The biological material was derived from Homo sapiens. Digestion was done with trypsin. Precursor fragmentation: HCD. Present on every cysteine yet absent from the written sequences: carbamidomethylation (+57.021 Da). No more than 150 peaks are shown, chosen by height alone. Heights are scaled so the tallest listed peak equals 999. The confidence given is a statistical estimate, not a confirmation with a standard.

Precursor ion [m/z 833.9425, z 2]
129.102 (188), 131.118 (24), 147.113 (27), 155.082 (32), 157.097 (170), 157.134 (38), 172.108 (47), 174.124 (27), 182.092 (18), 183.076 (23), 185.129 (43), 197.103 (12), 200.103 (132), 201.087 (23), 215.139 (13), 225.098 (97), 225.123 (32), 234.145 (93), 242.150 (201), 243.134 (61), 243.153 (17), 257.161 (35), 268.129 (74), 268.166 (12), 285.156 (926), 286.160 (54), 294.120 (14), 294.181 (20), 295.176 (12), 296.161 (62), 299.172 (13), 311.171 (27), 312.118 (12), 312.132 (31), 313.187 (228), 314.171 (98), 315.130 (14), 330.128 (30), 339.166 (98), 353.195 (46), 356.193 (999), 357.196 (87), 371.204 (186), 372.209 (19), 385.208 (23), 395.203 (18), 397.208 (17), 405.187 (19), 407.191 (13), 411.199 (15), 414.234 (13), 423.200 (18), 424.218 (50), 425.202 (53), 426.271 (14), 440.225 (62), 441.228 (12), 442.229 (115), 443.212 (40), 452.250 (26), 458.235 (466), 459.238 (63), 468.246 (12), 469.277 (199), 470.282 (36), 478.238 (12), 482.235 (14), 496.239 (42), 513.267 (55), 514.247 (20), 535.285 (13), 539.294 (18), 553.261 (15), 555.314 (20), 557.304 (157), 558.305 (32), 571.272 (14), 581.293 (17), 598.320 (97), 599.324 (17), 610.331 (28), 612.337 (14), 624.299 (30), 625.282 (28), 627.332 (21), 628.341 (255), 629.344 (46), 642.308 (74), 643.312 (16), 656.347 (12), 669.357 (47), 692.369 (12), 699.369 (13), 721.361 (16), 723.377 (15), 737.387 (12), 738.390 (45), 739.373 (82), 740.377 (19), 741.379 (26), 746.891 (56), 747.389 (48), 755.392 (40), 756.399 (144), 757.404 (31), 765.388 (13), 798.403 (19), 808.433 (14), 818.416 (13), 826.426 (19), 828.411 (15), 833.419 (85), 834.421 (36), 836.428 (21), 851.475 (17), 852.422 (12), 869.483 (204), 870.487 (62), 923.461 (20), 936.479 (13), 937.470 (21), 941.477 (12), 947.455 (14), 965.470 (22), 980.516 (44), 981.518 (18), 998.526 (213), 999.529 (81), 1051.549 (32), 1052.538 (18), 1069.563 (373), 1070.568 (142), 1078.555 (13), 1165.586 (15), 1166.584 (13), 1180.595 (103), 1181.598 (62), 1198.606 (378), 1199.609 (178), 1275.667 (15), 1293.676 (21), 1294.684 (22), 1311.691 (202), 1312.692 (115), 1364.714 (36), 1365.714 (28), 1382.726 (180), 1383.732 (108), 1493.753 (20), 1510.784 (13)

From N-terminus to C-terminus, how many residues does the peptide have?
It has 15 residues.

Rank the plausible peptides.
(carb)-IQALEAELQAVSHSK
Probability correct: 99%
Other candidates: none

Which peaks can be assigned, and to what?
* 356.193 = b3+
* 285.156 = b2+
* 458.235 = y4+
* 1198.606 = y11+
* 1069.563 = y10+
* 628.341 = y6+
* 313.187 = internal QAL
* 998.526 = y9+
* 869.483 = y8+
* 1311.691 = y12+
* 242.150 = internal LQ
* 469.277 = b4+
* 129.102 = a1+
* 371.204 = y3+
* 1382.726 = y13+
* 1199.609 = y11+ isotope
* 157.097 = b1+
* 557.304 = y5+
* 756.399 = y7+
* 1070.568 = y10+ isotope
* 200.103 = internal QA
* 442.229 = internal QALE
* 1312.692 = y12+ isotope
* 1383.732 = y13+ isotope
* 1180.595 = y11-H2O+
* 339.166 = b3-NH3+
* 314.171 = internal ALE
* 598.320 = b5+
* 225.098 = internal SH
* 234.145 = y2+
* 357.196 = b3+ isotope
* 739.373 = y7-NH3+
* 999.529 = y9+ isotope
* 268.129 = b2-NH3+
* 459.238 = y4+ isotope
* 440.225 = y4-H2O+
* 1181.598 = y11-H2O+ isotope
* 296.161 = internal ALE-H2O
* 870.487 = y8+ isotope
* 243.134 = internal LE
* 746.891 = y14-H2O++
* 286.160 = b2+ isotope
* 747.389 = y14-H2O++ isotope
* 669.357 = b6+
* 172.108 = internal QA-CO
* 629.344 = y6+ isotope
* 353.195 = y3-H2O+
* 738.390 = y7-H2O+
* 980.516 = y9-H2O+
* 185.129 = internal AL
* 443.212 = internal LEAE
* 157.134 = internal AL-CO
* 470.282 = b4+ isotope
* 1364.714 = y13-H2O+
* 257.161 = a2+
* 1051.549 = y10-H2O+
* 225.123 = internal LE-H2O
* 558.305 = y5+ isotope
* 757.404 = y7+ isotope
* 312.132 = internal SHS
* 330.128 = internal EAE
* 1365.714 = y13-H2O+ isotope
* 610.331 = y6-H2O+
* 147.113 = y1+
* 452.250 = b4-NH3+
* 201.087 = internal EA
* 183.076 = internal EA-H2O
* 385.208 = internal ALEA
* 1294.684 = y12-H2O+ isotope
* 1293.676 = y12-H2O+
* 1493.753 = y14-NH3+
* 372.209 = y3+ isotope
* 740.377 = y7-NH3+ isotope
* 798.403 = b7+
* 981.518 = y9-H2O+ isotope
* 1052.538 = y10-NH3+
* 539.294 = y5-H2O+
* 395.203 = internal AVSH
* 581.293 = b5-NH3+
* 243.153 = internal LQ isotope
* 851.475 = y8-H2O+
* 599.324 = b5+ isotope
* 411.199 = internal VSHS
* 294.120 = internal SHS-H2O
* 299.172 = internal QAV
* 1510.784 = y14+
* 215.139 = internal LE-CO
* 535.285 = y10++
* 197.103 = internal SH-CO
* 312.118 = internal EAE-H2O
* 441.228 = y4-H2O+ isotope
* 656.347 = y12++

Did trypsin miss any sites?
The peptide contains none.

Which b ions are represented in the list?
b1, b2, b3, b4, b5, b6 and b7.

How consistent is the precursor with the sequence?
The error is +1.1 ppm, given a calculated m/z of 833.9416.

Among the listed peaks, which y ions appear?
y1, y2, y3, y4, y5, y6, y7, y8, y9, y10, y11, y12, y13 and y14.